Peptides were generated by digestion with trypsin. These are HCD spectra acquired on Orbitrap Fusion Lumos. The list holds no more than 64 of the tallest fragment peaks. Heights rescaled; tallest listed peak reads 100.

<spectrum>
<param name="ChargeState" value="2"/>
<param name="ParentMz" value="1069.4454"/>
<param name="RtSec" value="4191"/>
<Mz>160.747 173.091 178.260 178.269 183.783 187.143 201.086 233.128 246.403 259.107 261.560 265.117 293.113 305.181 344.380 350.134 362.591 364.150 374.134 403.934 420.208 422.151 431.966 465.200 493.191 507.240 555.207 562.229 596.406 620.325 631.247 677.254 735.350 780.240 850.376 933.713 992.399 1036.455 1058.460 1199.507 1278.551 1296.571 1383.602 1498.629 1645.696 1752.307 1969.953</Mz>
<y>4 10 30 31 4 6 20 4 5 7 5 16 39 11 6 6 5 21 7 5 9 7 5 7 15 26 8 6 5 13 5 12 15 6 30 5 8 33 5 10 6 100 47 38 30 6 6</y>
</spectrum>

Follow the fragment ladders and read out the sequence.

Taking the precursor at m/z 1069.4454 with its charge of 2+, we get a neutral mass of 2136.876 Da.

y series, reading in from the C-terminus, initial value water plus a proton (19.018):
y? 305.181: +286.163 = a gap of unknown composition
y? 420.208: +115.027 = D
y? 507.240: +87.032 = S
y? 620.325: +113.085 = L/I
y? 735.350: +115.025 = D
y? 850.376: +115.026 = D
y? 1036.455: +186.079 = W
y? 1199.507: +163.052 = Y
y? 1296.571: +97.064 = P
y? 1383.602: +87.031 = S
y? 1498.629: +115.027 = D
y? 1645.696: +147.067 = F
MH+ exceeds the last y ion by 492.19, corresponding to a gap of unknown composition

Here is the b series, read from the N-terminus and starting from a proton (1.007):
b2 201.086: +200.079 = perhaps A + E (order unknown)
b3 364.150: +163.064 = Y
b4 493.191: +129.041 = E

Reading, N- to C-terminus: [200.079 Da]YEFDSPYWDDLSD[286.163 Da] (unresolved stretches are given as masses). I and L are not distinguished.

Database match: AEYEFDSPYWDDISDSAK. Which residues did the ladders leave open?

200.079 = AE (calculated 200.080)
286.163 = SAK (calculated 286.164)
Calculated mass 2136.880 Da; observed 2136.876 Da.

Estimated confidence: 0.99
Identified fragments: a2 at 173.091 | b2 at 201.086 | int. EY-CO at 265.117 | int. EY at 293.113 | y3 at 305.181 | int. FDS at 350.134 | b3 at 364.150 | y4 at 420.208 | int. EYE at 422.151 | a4 at 465.200 | b4 at 493.191 | y5 at 507.240 | int. YEFD at 555.207 | int. PYWD at 562.229 | y6 at 620.325 | int. PYWDD at 677.254 | y7 at 735.350 | y8 at 850.376 | y9 at 1036.455 | y10 at 1199.507 | y11-H2O at 1278.551 | y11 at 1296.571 | y12 at 1383.602 | y13 at 1498.629 | y14 at 1645.696